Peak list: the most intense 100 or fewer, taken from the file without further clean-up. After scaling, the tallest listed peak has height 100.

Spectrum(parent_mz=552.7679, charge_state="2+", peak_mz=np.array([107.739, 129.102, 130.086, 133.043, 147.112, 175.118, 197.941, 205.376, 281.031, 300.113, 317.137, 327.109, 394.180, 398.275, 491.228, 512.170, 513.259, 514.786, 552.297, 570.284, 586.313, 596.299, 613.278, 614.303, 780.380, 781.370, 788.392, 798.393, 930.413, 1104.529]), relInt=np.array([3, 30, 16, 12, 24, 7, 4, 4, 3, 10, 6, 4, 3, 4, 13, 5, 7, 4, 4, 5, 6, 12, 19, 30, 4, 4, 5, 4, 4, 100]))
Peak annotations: 147.11 -> y1, 394.18 -> y3, 491.23 -> y4, 788.39 -> y7, 317.14 -> b2, 513.26 -> b4, 614.30 -> b5, 798.39 -> b7, 129.10 -> y1-18, 130.09 -> y1-17, 300.11 -> b2-17, 596.30 -> b5-18, 780.38 -> b7-18, 781.37 -> b7-17, 133.04 -> a1, 586.31 -> a5, 1104.53 -> parent
Possible sequences: {"C(+57.02)RPVTPSC(+57.02)K": 0.99}
Modified residues: carbamidomethylation on C1 and carbamidomethylation on C8; Chemical formula: C44H77N15O14S2; Calculated mass: 1103.5216 Da; Precursor error: -0.3 ppm; Matched intensity: 80%; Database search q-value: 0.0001; Taxon: Homo sapiens; Observed mass: 1103.521 Da

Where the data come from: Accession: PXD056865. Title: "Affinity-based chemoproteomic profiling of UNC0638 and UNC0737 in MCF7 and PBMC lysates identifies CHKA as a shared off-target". Organism: Homo sapiens. The sample: strain: peripheral blood mononuclear cells; material: whole cell lysate; extract: affinity pull-down on immobilised UNC0965 (biotinylated UNC0638). The peptides result from digestion with trypsin. Run on Q Exactive. Peaks come from MaxQuant's processed lists, in which most multiply charged fragments are given as 1+.